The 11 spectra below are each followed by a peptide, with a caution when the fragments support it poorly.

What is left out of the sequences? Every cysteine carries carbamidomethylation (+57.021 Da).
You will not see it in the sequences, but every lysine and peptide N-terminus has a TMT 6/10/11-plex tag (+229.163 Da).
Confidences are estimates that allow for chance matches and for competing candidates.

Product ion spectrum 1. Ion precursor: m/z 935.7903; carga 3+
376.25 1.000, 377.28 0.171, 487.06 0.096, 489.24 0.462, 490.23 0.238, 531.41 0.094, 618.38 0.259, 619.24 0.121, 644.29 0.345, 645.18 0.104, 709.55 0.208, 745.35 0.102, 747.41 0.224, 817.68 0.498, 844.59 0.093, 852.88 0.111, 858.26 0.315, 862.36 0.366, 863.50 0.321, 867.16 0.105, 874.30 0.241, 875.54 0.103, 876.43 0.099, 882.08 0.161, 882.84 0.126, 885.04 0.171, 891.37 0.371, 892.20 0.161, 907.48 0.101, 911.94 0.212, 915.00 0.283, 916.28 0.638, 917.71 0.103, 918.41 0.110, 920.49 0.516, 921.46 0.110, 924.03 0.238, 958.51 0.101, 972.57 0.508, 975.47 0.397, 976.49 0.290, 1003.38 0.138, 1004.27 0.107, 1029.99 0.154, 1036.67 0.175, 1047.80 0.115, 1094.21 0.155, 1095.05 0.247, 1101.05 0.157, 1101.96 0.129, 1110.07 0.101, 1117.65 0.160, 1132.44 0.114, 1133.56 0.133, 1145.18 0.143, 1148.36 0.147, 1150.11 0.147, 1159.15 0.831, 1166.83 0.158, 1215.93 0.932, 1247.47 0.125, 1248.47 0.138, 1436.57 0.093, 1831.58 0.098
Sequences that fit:
* TSLITEEEDS[+79.9663]TSEVLDEELK (uncertain, 50%)
* TSLITEEEDSTS[+79.9663]EVLDEELK (outside chance, 30%)
* TSLITEEEDST[+79.9663]SEVLDEELK (outside chance, 15%)
Fragment assignments, taking the likeliest candidate: y1 (376.25); y1 M+1 (377.28); y2 (489.24); y3 (618.38); y3 M+1 (619.24); b4 (644.29); b4 M+1 (645.18); b11-H3PO4++ (709.55); b5 (745.35); y4 (747.41); b13-H3PO4++ (817.68); y13-H3PO4++ (852.88); y5 (862.36); b14-H3PO4++ (867.16); b6 (874.30); b14++ (916.28); b15++ (972.57); y6 (975.47); y6 M+1 (976.49); b7 (1003.38); b7 M+1 (1004.27); b16++ (1029.99); b18-H3PO4++ (1110.07); b8 (1132.44); b18-H2O++ (1150.11); b18++ (1159.15); b19++ (1215.93); b9 (1247.47)

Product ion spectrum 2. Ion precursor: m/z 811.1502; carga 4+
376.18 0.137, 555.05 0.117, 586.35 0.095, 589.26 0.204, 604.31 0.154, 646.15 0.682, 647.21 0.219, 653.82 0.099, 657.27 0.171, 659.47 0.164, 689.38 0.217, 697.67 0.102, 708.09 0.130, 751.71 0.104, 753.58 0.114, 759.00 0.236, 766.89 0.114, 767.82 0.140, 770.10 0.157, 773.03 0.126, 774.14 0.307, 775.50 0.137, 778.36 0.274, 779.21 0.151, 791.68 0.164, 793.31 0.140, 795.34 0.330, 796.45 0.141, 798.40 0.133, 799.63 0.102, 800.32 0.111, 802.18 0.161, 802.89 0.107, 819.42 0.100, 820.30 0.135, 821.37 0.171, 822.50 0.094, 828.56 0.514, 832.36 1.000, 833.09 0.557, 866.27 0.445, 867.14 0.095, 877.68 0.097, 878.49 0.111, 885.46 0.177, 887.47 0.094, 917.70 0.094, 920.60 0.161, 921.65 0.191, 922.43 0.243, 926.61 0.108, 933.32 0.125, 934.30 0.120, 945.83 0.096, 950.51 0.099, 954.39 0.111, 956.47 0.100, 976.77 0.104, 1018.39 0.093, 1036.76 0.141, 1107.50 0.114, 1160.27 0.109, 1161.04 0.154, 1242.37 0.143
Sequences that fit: no peptide assigned

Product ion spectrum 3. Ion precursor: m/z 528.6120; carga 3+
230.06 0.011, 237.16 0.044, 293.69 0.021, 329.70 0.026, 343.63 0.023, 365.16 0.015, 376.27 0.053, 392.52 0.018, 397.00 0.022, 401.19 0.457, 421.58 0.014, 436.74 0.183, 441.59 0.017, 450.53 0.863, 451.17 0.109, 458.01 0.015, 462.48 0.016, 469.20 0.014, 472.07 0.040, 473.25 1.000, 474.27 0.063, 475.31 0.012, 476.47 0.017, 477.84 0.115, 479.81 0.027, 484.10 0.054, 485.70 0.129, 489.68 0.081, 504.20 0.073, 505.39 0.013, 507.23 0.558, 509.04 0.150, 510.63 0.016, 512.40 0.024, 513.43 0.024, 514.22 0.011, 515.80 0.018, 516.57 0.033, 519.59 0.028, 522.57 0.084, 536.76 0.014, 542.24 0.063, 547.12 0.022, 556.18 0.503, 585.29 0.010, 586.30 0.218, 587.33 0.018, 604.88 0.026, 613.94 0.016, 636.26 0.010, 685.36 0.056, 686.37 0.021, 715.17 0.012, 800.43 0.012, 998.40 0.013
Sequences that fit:
* SYS[+79.9663]HDVLPK (favoured, 70%)
* S[+79.9663]YSHDVLPK (outside chance, 30%)
Fragment assignments, taking the likeliest candidate: y2++ (237.16); y3++ (293.69); y1 (376.27); y5++ or b5-H3PO4++ (401.19); b6-H3PO4++ (451.17); y2 (473.25); y2 M+1 (474.27); y7-H3PO4++ (504.20); b7-H3PO4++ (507.23); precursor-H2O+++ (522.57); b7-H2O++ (547.12); b7++ (556.18); y3 (586.30); y3 M+1 (587.33); b8++ (604.88); y4 (685.36); y5 (800.43)

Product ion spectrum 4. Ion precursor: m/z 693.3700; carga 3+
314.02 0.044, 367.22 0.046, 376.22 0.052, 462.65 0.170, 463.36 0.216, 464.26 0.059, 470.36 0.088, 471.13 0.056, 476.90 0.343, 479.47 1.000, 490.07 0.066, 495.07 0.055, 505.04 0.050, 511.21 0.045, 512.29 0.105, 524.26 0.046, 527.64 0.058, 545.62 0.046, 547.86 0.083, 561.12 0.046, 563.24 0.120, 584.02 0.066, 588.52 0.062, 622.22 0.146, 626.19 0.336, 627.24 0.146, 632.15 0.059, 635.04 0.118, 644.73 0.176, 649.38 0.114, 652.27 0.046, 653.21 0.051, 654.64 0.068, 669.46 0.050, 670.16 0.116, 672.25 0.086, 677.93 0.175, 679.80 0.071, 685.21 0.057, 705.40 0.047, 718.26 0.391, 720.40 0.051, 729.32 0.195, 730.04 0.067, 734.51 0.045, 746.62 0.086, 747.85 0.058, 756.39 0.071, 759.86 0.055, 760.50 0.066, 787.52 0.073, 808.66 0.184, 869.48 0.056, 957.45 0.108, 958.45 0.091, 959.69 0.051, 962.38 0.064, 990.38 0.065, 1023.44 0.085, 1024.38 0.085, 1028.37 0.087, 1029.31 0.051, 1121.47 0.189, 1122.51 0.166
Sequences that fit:
* LSSGLVS[+79.9663]PAPSFYSK (uncertain, 40%)
* LSS[+79.9663]GLVSPAPSFYSK (outside chance, 25%)
* LS[+79.9663]SGLVSPAPSFYSK (outside chance, 25%)
Fragment assignments, taking the likeliest candidate: y1 (376.22); y2 (463.36); y2 M+1 (464.26); b8-H3PO4++ or b7++ (476.90); y6++ (479.47); b9-H3PO4++ (512.29); y8++ (563.24); y3 (626.19); y3 M+1 (627.24); b11++ (653.21); b12-H3PO4++ (677.93); b12-H2O++ (718.26); y4-NH3 (756.39); b13++ (808.66); y6 (957.45); b9-H3PO4 (1023.44); y7 (1028.37); y7 M+1 (1029.31); b9 (1121.47); b9 M+1 (1122.51)

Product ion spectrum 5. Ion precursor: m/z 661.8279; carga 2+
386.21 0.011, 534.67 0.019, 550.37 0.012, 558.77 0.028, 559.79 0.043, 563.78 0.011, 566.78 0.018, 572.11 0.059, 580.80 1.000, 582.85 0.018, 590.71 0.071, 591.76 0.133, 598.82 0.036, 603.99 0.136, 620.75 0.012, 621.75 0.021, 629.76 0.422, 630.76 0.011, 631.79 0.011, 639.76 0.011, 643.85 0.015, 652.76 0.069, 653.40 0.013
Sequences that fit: unassigned

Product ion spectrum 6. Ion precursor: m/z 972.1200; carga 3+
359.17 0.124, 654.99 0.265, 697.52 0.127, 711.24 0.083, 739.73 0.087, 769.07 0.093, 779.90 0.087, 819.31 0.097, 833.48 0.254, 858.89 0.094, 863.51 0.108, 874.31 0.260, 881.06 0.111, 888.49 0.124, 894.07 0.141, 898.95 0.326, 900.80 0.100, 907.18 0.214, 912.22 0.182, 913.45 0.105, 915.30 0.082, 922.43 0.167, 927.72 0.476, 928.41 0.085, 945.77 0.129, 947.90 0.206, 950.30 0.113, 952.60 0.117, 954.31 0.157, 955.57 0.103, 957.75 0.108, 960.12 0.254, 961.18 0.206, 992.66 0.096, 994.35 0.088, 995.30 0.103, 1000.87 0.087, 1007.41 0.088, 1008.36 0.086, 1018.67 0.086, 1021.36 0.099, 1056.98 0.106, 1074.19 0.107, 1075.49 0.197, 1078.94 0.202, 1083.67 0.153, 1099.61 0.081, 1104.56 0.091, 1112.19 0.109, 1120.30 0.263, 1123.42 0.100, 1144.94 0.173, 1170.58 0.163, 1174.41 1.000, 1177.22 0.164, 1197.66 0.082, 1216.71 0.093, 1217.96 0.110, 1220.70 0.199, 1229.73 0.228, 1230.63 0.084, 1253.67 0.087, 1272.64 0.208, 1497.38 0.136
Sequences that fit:
* ENELPDFPHIDEFFTLNST[+79.9663]PSR (uncertain, 50%)
* ENELPDFPHIDEFFTLNS[+79.9663]TPSR (outside chance, 25%)
* ENELPDFPHIDEFFTLNSTPS[+79.9663]R (outside chance, 15%)
* ENELPDFPHIDEFFT[+79.9663]LNSTPSR (outside chance, 10%)
Fragment assignments, taking the likeliest candidate: y3 or b1 (359.17); b9++ (654.99); b11++ (769.07); b12++ (833.48); b13++ (907.18); b6 (927.72); y8 (955.57); y16++ (994.35); b17++ (1144.94); b19-H3PO4++ or y21-H3PO4++ (1229.73)

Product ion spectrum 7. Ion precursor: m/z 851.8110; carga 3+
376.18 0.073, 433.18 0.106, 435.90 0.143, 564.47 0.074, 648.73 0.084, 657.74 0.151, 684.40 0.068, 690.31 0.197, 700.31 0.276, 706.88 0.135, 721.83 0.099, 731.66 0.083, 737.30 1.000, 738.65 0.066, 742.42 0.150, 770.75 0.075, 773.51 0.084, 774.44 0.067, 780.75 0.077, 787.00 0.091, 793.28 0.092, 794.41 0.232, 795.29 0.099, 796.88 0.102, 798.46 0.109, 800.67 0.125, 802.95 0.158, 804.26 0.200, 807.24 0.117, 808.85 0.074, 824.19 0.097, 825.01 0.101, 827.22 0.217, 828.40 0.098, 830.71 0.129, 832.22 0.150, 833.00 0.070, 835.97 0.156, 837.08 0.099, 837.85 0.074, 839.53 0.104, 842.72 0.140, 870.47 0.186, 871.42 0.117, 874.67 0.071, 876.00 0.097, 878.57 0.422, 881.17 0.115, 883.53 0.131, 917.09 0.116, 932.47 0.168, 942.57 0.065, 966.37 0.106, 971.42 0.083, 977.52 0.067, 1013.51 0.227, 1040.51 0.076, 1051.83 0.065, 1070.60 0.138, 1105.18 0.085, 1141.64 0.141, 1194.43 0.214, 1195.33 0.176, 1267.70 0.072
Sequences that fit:
* SAAATS[+79.9663]PAPHLVAGPLLGTVGK (favoured, 70%)
* S[+79.9663]AAATSPAPHLVAGPLLGTVGK (outside chance, 15%)
* SAAAT[+79.9663]SPAPHLVAGPLLGTVGK (outside chance, 10%)
Fragment assignments, taking the likeliest candidate: y1 (376.18); y2 (433.18); b12-H3PO4++ or b11++ (657.74); y5 (690.31); b6-H3PO4 (700.31); b12++ (706.88); b14-H3PO4++ (721.83); y13-H2O++ or y13-NH3++ (737.30); b13++ (742.42); y14++ (794.41); b6 (798.46); b16-H3PO4++ (827.22); b16++ (876.00); y16++ (878.57); b17-H3PO4++ (883.53); b17++ (932.47); b8 (966.37); y8 (1013.51); b21-H3PO4++ (1040.51); y9 (1070.60); y10 (1141.64)

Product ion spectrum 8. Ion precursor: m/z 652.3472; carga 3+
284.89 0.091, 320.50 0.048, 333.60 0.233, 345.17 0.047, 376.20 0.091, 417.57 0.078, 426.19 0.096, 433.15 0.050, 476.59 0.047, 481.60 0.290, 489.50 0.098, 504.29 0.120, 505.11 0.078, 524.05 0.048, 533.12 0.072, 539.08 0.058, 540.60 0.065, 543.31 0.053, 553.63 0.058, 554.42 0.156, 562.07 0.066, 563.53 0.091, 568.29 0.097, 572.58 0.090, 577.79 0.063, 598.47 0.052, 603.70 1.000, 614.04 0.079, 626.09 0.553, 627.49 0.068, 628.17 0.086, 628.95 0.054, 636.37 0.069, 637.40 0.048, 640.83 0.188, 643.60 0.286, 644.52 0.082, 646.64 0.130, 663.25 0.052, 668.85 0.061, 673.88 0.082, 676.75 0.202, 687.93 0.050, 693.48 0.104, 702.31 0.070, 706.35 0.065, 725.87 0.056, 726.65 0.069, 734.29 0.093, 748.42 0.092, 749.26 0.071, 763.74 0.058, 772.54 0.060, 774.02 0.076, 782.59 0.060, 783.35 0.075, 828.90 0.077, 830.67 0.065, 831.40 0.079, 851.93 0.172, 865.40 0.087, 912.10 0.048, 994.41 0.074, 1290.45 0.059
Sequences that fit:
* LRS[+79.9663]PAQYQVVLSER (secure, 99%)
Fragment assignments: b3-H3PO4++ (284.89); b3++ or b4-H3PO4++ (333.60); y4 (504.29); b7-H2O++ (554.42); b7++ (563.53); b3-H3PO4 (568.29); y5 (603.70); b8++ (627.49); b9-H3PO4++ (628.17); precursor-H2O+++ (646.64); b9++ (676.75); y6 (702.31); b10++ (726.65); b11-H3PO4++ (734.29); y7 (830.67)

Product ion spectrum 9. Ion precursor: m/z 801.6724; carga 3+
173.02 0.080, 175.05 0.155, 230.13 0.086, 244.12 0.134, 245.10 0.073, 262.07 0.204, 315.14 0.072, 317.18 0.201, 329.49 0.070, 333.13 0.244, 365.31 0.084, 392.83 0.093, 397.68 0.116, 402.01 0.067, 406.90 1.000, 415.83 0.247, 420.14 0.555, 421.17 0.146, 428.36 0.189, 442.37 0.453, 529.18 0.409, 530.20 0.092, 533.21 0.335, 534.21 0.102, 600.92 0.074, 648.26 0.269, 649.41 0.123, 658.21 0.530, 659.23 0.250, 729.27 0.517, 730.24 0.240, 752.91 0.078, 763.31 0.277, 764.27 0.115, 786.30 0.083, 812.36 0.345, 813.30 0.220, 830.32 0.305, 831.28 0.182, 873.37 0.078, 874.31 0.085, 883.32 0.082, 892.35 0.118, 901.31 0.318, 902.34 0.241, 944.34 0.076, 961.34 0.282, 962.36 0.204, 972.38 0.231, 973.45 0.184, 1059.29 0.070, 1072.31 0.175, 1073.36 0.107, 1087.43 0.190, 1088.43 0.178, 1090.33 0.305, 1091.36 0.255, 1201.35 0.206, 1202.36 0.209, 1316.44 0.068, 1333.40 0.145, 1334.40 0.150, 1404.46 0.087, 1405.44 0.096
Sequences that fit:
* SPDEATAADQES[+79.9663]EDDLSASR (secure, 99%)
Fragment assignments: y1 (175.05); y2-H2O (244.12); y2 (262.07); y3-H2O (315.14); b1 (317.18); b4++ (329.49); y3 (333.13); b5++ (365.31); y4-H2O (402.01); b6++ (415.83); y4 (420.14); y4 M+1 (421.17); b3 (529.18); b3 M+1 (530.20); y5 (533.21); y5 M+1 (534.21); y6 (648.26); y6 M+1 (649.41); b4 (658.21); b4 M+1 (659.23); b5 (729.27); b5 M+1 (730.24); y7 (763.31); y7 M+1 (764.27); b6-H2O (812.36); b6-H2O M+1 (813.30); b6 (830.32); b6 M+1 (831.28); y8-H2O (874.31); b7-H2O (883.32); y8 (892.35); b7 (901.31); a8 (944.34); y9-H3PO4 (961.34); y9-H3PO4 M+1 (962.36); b8 (972.38); y9 (1059.29); b9 (1087.43); y11 (1316.44); y12-H3PO4 (1333.40); y12-H3PO4 M+1 (1334.40); y13-H3PO4 (1404.46); y13-H3PO4 M+1 (1405.44)

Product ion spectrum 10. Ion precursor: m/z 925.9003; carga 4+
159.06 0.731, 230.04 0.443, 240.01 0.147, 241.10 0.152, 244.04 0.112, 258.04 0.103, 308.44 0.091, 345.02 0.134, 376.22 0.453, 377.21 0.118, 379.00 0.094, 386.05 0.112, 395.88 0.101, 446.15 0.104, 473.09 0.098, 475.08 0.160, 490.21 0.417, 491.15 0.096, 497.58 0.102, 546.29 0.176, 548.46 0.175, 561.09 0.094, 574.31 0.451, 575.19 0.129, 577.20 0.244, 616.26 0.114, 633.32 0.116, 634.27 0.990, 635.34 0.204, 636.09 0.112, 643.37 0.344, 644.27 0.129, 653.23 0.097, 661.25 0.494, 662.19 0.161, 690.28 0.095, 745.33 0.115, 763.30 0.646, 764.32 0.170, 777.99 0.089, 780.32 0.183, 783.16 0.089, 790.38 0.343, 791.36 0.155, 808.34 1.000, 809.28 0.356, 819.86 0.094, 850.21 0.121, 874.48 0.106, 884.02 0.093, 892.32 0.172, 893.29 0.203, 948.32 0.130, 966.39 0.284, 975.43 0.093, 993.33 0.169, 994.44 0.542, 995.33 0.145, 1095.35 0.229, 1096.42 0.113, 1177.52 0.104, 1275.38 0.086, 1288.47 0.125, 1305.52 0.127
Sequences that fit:
* STGVSFWTQDSDENEQEQQS[+79.9663]DTEEGSNK (favoured, 75%)
* STGVSFWTQDSDENEQEQQSDT[+79.9663]EEGSNK (outside chance, 20%)
* STGVSFWTQDS[+79.9663]DENEQEQQSDTEEGSNK (outside chance, 5%)
Fragment assignments, taking the likeliest candidate: imm. W (159.06); y1 (376.22); y1 M+1 (377.21); b3 (475.08); y2 (490.21); y2 M+1 (491.15); b4 (574.31); b4 M+1 (575.19); y3 (577.20); y4-H2O (616.26); y4 (634.27); y4 M+1 (635.34); y10-H3PO4++ (653.23); b5 (661.25); b5 M+1 (662.19); y5-H2O (745.33); y5 (763.30); y5 M+1 (764.32); a6 (780.32); b6-H2O (790.38); b6-H2O M+1 (791.36); b6 (808.34); b6 M+1 (809.28); y6 (892.32); a7 (966.39); y7-H2O (975.43); y7 (993.33); b7 (994.44); b7 M+1 (995.33); b8 (1095.35); b8 M+1 (1096.42); y9-H3PO4 (1177.52); y9 (1275.38); y10-H3PO4 or b21-H3PO4++ (1305.52)

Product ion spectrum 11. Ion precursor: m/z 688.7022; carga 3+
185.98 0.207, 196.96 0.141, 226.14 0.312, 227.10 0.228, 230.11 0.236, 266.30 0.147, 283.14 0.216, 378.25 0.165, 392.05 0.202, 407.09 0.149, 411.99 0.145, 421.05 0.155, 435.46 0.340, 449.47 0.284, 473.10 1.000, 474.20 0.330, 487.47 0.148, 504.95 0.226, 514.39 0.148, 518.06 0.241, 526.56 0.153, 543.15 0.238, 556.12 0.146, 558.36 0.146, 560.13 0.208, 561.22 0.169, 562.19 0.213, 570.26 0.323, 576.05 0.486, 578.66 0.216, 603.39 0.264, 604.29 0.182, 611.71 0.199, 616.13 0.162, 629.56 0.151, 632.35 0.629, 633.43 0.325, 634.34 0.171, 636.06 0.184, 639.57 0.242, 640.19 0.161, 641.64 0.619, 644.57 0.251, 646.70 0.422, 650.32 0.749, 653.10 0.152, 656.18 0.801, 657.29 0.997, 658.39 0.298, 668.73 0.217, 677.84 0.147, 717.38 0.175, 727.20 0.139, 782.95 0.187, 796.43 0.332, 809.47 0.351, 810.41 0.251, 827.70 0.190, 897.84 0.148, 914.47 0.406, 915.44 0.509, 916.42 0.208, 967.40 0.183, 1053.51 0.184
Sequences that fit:
* TS[+79.9663]ASVS[+79.9663]DIIVVAKR (outside chance, 30%)
* TSAS[+79.9663]VS[+79.9663]DIIVVAKR (outside chance, 30%)
* T[+79.9663]SASVS[+79.9663]DIIVVAKR (outside chance, 25%)
Fragment assignments, taking the likeliest candidate: y7++ (514.39); b4-H3PO4 (558.36); b8++ (576.05); y3 (603.39); b9++ (632.35); b5-H3PO4 (657.29); b5-H3PO4 M+1 (658.39); y6 (914.47)

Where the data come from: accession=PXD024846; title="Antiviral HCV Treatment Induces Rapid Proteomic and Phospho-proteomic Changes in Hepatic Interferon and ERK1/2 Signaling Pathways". Sample organism: Homo sapiens. Measured on Orbitrap Fusion. Fragment masses are of low resolution, good to about 0.5 m/z.